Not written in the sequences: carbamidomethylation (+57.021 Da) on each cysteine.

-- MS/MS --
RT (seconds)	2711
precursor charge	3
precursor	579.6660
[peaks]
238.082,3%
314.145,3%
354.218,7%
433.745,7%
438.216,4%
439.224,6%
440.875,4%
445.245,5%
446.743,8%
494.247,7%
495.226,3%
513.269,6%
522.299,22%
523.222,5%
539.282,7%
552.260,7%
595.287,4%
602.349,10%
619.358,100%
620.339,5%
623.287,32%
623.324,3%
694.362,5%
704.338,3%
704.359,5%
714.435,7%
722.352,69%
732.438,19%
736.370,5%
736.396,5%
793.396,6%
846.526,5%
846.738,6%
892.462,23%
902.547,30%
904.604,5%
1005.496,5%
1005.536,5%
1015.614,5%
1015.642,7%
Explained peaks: 438.22 = b5+, 445.25 = internal IPSF, 446.74 = b11++, 495.23 = b6+, 522.30 = y4+, 552.26 = b7+, 619.36 = y5+, 623.29 = b8+, 694.36 = a9+, 704.34 = b9-H2O+, 714.44 = y6-H2O+, 722.35 = b9+, 732.44 = y6+, 892.46 = b11+, 902.55 = y8+, 1005.54 = b12+, 1015.64 = y9+
Likeliest peptide: GAHTAGGAVLGIIPSFLR
How sure: 0.99
Theoretical neutral mass: 1735.9733 Da; Intensity explained: 74%; Bond coverage: 10 of 17; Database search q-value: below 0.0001; Source protein: Cytokinin riboside 5'-monophosphate phosphoribohydrolase (CCNA_01372, A0A0H3C6D2); Species: Caulobacter vibrioides; Measured neutral mass: 1735.976 Da; Residues whose order the peaks leave open: G1-A5, S15-R18

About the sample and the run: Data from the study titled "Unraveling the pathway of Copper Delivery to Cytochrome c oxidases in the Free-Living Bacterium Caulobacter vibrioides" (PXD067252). Sample from Caulobacter vibrioides NA1000. Conditions of this sample: strain: NA1000; material: whole cells. Digestion was done with trypsin. Data were collected on timsTOF Pro.